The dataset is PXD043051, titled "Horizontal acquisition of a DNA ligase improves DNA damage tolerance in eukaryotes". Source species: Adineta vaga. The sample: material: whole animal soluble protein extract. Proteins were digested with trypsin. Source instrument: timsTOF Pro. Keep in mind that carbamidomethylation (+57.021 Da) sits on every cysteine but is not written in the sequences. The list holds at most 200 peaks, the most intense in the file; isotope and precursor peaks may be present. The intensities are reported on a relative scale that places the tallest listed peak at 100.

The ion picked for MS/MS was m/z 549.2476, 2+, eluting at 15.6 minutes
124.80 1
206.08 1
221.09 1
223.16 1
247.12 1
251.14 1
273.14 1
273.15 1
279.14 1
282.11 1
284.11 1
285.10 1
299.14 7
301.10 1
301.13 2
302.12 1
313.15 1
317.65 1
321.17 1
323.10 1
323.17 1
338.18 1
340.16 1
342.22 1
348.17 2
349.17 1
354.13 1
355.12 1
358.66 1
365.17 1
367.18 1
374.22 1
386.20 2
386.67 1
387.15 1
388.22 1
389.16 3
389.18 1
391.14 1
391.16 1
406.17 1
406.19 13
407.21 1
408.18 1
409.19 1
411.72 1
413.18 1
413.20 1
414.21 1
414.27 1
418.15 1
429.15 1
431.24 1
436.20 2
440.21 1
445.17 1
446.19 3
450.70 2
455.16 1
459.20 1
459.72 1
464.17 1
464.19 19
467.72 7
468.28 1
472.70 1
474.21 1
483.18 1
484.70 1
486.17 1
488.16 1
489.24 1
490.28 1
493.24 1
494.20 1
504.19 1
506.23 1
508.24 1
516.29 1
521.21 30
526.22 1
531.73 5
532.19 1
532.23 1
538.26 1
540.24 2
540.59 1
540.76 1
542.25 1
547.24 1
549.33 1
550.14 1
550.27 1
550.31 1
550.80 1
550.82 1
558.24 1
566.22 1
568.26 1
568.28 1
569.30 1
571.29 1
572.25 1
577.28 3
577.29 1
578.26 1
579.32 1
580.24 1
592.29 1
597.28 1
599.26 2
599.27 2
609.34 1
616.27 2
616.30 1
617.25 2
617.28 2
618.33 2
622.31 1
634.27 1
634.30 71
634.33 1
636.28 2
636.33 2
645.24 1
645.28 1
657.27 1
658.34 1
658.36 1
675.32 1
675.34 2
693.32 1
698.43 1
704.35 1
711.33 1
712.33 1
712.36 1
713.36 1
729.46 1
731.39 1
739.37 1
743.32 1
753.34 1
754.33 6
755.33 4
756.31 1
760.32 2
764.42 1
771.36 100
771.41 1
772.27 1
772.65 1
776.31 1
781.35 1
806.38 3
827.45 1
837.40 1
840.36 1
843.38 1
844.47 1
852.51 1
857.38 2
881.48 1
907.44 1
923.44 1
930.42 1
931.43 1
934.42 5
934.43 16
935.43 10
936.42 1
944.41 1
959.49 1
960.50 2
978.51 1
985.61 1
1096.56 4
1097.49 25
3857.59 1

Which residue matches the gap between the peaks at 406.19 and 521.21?
Delta = 115.02; match: aspartate (D) (residue mass 115.03).

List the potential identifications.
YYHLDCAR, 0.99

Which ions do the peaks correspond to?
299.14 [a2+], 317.65 [y5++], 389.16 [y3-NH3+], 406.19 [y3+], 414.21 [int. YHL], 436.20 [a3+], 446.19 [b3-H2O+], 459.20 [y7-NH3++], 464.19 [b3+], 467.72 [y7++], 504.19 [y4-NH3+], 521.21 [y4+], 540.24 [parent-H2O++], 577.28 [b4+], 634.30 [y5+], 754.33 [y6-NH3+], 755.33 [y6-NH3+ isotope], 771.36 [y6+], 934.42 [y7+], 1097.49 [parent+]